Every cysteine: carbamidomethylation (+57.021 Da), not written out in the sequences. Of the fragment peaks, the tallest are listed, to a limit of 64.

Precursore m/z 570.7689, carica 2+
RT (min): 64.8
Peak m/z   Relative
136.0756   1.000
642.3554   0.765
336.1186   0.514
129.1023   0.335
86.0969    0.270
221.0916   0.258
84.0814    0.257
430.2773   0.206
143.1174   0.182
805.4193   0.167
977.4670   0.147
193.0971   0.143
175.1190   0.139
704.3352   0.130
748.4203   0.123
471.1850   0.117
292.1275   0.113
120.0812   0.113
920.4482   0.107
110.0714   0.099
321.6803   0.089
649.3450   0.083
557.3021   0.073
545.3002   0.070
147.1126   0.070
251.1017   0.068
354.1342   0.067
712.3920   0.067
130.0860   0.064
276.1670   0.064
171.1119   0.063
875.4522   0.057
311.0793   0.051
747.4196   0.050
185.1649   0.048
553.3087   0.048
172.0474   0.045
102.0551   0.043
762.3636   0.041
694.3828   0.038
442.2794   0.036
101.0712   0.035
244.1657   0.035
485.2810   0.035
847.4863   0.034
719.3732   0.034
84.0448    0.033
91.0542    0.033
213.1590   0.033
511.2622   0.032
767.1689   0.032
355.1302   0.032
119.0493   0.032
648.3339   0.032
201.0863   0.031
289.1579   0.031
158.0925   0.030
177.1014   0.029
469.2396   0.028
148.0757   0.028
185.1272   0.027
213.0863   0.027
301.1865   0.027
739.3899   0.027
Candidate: YGDYPDALAR
How sure: confident
Next best: nothing close
Calculated mass: 1139.5247 Da; Intensity explained: 55%; Cleavages seen: 7 of 9; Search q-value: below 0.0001; Organism: Bacillus atrophaeus
Labelled peaks:
imm(L/I): 86.0969
imm(Y): 136.0756
y1-NH3: 158.0925
y1: 175.1190
int(AL): 185.1272
a2: 193.0971
int(PD): 213.0863
b2: 221.0916
y6^2+: 321.6803
b3: 336.1186
y4: 430.2773
y5: 545.3002
y6: 642.3554
y7: 805.4193
y8: 920.4482
y9: 977.4670

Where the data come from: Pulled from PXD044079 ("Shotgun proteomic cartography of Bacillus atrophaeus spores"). Organism: Bacillus atrophaeus ATCC 9372. Shotgun proteomics was used to catalogue the proteome of Bacillus atrophaeus spores, a biological indicator used to test decontamination procedures. Four spore protein samples were analysed. The sample: strain: ATCC 9372; material: spores; extract: SDS-PAGE single band, trypsin digest. The peptides come from proteins digested with trypsin. Mass spectrometer: Q Exactive HF.